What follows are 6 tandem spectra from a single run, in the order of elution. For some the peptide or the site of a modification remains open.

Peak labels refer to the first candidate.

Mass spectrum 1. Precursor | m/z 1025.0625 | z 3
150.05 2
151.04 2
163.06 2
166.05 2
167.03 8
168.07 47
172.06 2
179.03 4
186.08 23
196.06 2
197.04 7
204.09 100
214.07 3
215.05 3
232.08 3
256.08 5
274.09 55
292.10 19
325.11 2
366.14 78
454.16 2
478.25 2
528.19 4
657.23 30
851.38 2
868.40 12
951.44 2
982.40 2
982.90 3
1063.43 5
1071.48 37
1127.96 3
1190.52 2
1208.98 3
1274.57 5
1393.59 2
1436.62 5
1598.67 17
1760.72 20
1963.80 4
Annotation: none made
Candidates: no reliable match

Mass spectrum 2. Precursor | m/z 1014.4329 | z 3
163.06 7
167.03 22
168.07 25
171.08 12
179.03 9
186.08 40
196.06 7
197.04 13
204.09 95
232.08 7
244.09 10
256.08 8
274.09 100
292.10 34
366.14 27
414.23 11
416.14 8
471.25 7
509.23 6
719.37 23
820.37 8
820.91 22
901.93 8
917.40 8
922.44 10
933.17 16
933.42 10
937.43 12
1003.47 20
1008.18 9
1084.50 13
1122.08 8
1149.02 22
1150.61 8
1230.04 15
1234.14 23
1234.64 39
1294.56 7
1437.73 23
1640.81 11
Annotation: none made
Candidates: no reliable match

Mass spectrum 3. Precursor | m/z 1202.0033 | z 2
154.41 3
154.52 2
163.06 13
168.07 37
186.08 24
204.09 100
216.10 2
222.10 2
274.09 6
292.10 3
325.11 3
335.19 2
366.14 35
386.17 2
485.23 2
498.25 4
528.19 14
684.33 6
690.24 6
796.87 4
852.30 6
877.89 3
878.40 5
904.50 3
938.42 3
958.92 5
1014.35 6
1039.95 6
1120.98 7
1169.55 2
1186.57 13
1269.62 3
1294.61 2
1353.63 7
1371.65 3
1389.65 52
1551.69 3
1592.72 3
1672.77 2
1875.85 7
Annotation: {"168.07": "ox HexNAc-2H2O", "186.08": "ox HexNAc-H2O", "204.09": "ox HexNAc", "216.10": "b(2)", "335.19": "y(3)", "366.14": "ox HexHexNAc", "386.17": "b(4)-H2O", "485.23": "b(5)-H2O", "498.25": "y(4)", "528.19": "ox Hex2HexNAc", "684.33": "y(5)", "796.87": "Y2^2+", "877.89": "Y3^2+", "878.40": "Y3^2+ M+1", "958.92": "Y4^2+", "1039.95": "Y5^2+", "1186.57": "Y0", "1389.65": "Y1", "1592.72": "Y2"}
Candidates:
1. NTTSVWYTSK with an N-glycan of about 1216 Da, composition not settled (90%)

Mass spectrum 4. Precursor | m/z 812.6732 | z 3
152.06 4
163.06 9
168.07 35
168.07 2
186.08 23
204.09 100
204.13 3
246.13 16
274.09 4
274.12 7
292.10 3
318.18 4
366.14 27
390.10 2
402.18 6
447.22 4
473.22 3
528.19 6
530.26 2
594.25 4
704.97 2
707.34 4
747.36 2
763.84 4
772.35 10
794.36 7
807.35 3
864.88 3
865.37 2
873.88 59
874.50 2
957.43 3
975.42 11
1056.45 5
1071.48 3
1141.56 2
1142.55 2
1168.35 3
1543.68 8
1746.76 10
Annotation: {"168.07": "ox HexNAc-2H2O", "186.08": "ox HexNAc-H2O", "204.09": "ox HexNAc", "204.13": "y(2)", "246.13": "a(2)", "274.12": "b(2)", "318.18": "y(3)", "366.14": "ox HexHexNAc", "402.18": "b(3)", "447.22": "y(4)", "473.22": "b(4)", "528.19": "ox Hex2HexNAc", "530.26": "y(5)-CH4SO", "594.25": "y(5)", "707.34": "y(6)", "772.35": "Y0^2+", "794.36": "y(7)", "873.88": "Y1^2+", "957.43": "y(8)", "975.42": "Y2^2+", "1056.45": "Y3^2+", "1071.48": "y(9)", "1543.68": "Y0", "1746.76": "Y1"}
Candidates:
1. C[Carbamidomethyl]IQANYSLM[Oxidation]ENGK carrying about 892 Da of N-glycan of unsettled composition (90%)

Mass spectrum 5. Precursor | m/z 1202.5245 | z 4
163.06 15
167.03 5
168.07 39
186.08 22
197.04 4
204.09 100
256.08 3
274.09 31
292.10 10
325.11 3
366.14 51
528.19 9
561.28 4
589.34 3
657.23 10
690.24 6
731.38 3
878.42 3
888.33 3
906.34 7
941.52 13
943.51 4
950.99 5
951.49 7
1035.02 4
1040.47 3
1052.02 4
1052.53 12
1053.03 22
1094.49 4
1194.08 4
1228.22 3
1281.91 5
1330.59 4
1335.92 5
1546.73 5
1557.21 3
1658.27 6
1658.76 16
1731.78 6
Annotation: none made
Candidates: not identified

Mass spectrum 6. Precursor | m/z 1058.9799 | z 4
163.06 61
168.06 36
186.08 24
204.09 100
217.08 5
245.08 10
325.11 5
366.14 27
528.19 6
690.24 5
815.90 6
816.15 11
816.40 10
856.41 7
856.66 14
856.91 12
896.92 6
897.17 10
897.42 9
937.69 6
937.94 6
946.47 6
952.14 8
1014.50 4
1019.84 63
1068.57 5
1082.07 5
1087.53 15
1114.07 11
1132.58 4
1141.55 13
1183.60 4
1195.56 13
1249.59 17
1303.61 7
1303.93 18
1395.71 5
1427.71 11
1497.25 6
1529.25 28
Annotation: none made
Candidates: unknown

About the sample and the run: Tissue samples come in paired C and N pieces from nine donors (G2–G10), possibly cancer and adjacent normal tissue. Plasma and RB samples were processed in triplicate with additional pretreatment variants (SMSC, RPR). Digestion of the proteins employed trypsin. Which fragmentation method? HCD.